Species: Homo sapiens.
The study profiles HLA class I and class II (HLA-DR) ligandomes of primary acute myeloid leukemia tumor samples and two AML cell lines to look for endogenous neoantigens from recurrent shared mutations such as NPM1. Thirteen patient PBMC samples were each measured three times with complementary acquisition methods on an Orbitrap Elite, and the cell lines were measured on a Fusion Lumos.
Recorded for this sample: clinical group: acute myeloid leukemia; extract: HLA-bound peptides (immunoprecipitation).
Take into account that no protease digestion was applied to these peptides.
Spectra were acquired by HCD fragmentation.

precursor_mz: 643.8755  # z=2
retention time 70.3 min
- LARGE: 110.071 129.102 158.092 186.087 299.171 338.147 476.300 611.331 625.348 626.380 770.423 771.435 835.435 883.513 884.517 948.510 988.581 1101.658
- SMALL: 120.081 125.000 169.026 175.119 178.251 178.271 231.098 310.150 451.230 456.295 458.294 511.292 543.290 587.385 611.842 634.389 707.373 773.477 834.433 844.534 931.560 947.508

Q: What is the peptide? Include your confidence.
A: NAIGSASVVTVLR
Probability correct: 99%

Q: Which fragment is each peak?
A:
988.581 y(10)
186.087 b(2)
1101.658 y(11)
299.171 b(3)
158.092 a(2)
773.477 y(7)
931.560 y(9)
175.119 y(1)
844.534 y(8)
587.385 y(5)

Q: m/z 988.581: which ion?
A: m/z 988.581 is identified as y(10), representing the last 10 residues (GSASVVTVLR), charge 1+.